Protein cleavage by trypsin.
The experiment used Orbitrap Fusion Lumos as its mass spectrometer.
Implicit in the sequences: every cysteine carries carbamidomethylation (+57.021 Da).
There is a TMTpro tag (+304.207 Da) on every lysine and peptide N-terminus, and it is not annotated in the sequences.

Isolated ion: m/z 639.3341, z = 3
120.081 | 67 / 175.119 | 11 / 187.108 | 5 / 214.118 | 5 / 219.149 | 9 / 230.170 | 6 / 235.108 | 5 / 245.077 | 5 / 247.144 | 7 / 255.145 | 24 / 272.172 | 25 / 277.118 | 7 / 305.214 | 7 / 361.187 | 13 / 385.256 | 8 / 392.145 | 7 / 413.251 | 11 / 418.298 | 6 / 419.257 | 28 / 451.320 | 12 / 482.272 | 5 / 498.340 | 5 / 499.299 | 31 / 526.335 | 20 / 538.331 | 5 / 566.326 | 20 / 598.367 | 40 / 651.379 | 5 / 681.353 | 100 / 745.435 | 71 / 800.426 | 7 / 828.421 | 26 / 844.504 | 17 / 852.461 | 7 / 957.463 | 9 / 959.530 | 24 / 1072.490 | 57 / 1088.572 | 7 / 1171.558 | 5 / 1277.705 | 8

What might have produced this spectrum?
* NFDFEDVFVNIPR | near certain, 99%

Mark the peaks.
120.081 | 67 [immonium F] / 175.119 | 11 [y1] / 187.108 | 5 [?] / 214.118 | 5 [internal VN] / 219.149 | 9 [internal VF-CO] / 230.170 | 6 [?] / 235.108 | 5 [?] / 245.077 | 5 [internal ED] / 247.144 | 7 [internal VF] / 255.145 | 24 [y2-NH3] / 272.172 | 25 [y2] / 277.118 | 7 [internal FE] / 305.214 | 7 [tag ion] / 361.187 | 13 [internal FVN] / 385.256 | 8 [y3] / 392.145 | 7 [internal DFE] / 413.251 | 11 [?] / 418.298 | 6 [?] / 419.257 | 28 [b1] / 451.320 | 12 [?] / 482.272 | 5 [y4-NH3] / 498.340 | 5 [?] / 499.299 | 31 [y4] / 526.335 | 20 [?] / 538.331 | 5 [a2] / 566.326 | 20 [b2] / 598.367 | 40 [y5] / 651.379 | 5 [?] / 681.353 | 100 [b3] / 745.435 | 71 [y6] / 800.426 | 7 [a4] / 828.421 | 26 [b4] / 844.504 | 17 [y7] / 852.461 | 7 [?] / 957.463 | 9 [b5] / 959.530 | 24 [y8] / 1072.490 | 57 [b6] / 1088.572 | 7 [y9] / 1171.558 | 5 [b7] / 1277.705 | 8 [?]

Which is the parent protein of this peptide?
NADH dehydrogenase [ubiquinone] 1 alpha subcomplex subunit 9, mitochondrial (Ndufa9, Q9DC69), residues 138 to 150.